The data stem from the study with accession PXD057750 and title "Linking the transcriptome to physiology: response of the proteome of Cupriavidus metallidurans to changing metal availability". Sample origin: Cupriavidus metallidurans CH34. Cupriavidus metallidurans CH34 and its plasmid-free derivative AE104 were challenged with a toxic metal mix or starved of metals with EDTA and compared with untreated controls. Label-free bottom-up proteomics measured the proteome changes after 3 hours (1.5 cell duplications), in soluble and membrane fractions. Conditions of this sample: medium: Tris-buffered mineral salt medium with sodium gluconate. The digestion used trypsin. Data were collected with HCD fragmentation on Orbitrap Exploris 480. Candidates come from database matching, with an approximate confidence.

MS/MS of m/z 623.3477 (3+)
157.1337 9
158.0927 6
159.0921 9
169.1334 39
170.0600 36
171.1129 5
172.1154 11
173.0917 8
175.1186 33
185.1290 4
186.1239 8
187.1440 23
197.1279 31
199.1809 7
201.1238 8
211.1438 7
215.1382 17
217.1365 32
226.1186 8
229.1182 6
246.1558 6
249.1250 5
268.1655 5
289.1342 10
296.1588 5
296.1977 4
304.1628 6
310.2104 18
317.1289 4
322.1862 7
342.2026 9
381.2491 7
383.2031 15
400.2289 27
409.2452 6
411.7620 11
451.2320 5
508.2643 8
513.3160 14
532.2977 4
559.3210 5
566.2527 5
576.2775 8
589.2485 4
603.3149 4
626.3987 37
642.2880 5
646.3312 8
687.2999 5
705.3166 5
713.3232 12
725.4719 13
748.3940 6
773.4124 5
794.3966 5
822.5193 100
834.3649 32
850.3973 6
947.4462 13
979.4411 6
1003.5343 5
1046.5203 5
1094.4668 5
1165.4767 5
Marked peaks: 175.1186 is y1+, 400.2289 is y3+, 513.3160 is y4+, 626.3987 is y5+, 725.4719 is y6+, 822.5193 is y7+, 411.7620 is y7++, 576.2775 is b5+, 705.3166 is b6+, 834.3649 is b7+, 947.4462 is b8+, 1046.5203 is b9+, 158.0927 is y1-NH3+, 383.2031 is y3-NH3+, 687.2999 is b6-H2O+, 169.1334 is internal VP-CO, 197.1279 is internal VP, 211.1438 is internal IP, 226.1186 is internal PQ, 296.1977 is internal VPV, 310.2104 is internal IVP, 342.2026 is internal EIV
Candidate: AGK[Carbamidomethyl]FDEEIVPVLIPQR
Confidence: 55%
Could also be: [Carbamidomethyl]-AGKFDEEIVPVLIPQR, 15%
These differ only in where the modification sits.
Observed mass: 1867.021 Da